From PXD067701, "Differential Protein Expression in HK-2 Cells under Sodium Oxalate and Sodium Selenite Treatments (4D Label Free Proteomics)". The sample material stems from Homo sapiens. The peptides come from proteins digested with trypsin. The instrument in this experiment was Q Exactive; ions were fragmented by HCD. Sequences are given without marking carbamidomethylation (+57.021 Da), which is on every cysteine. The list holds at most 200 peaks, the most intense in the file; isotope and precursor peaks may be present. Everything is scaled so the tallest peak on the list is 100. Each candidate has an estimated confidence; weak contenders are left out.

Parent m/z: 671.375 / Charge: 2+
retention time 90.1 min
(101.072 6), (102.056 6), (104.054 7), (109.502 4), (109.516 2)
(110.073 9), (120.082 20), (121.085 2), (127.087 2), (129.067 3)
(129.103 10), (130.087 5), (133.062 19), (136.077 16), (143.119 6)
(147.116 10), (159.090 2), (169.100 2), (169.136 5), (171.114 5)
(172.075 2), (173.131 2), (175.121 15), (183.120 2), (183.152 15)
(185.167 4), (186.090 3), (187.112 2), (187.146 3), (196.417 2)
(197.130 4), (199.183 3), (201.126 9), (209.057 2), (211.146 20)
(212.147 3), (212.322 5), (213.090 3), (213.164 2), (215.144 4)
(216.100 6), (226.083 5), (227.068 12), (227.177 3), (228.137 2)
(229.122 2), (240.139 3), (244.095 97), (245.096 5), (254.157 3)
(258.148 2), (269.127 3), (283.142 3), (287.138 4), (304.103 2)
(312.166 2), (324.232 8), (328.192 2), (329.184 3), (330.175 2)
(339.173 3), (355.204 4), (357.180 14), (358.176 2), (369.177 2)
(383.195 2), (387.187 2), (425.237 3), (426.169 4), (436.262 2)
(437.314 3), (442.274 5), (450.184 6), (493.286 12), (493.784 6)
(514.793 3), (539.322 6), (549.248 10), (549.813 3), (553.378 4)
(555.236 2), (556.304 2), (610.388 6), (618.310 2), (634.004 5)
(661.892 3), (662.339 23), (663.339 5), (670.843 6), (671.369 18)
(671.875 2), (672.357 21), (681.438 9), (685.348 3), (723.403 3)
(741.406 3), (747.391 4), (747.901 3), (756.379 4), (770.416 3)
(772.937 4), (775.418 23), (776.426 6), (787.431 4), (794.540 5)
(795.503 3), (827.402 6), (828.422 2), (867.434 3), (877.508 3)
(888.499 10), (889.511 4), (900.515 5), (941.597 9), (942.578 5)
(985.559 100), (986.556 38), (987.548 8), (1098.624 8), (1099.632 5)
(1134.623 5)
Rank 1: DQLPLIIVCDR
Confidence: confident, 99%
Could also be: none close
Elemental formula: C58H100N16O18S | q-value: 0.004 | Measured neutral mass: 1340.735 Da
Ion assignments: imm. Q at 101.072 | y1 at 175.121 | int LP-CO at 183.152 | int IV-CO at 185.167 | int LI-CO at 199.183 | int LP at 211.146 | int LP 13C at 212.147 | int IV at 213.164 | a2 at 216.100 | b2-H2O at 226.083 | b2-NH3 at 227.068 | int LI at 227.177 | b2 at 244.095 | b2 13C at 245.096 | int LPL at 324.232 | a3 at 329.184 | b3-H2O at 339.173 | b3 at 357.180 | int LPLI at 437.314 | y3 at 450.184 | y8++ at 493.286 | y8++ 13C at 493.784 | y4 at 549.248 | y9++ at 549.813 | y5 at 662.339 | y5 13C at 663.339 | precursor++ at 671.369 | precursor++ 13C at 671.875 | y6 at 775.418 | y6 13C at 776.426 | y7 at 888.499 | y8 at 985.559 | y8 13C at 986.556 | y9 at 1098.624 | y9 13C at 1099.632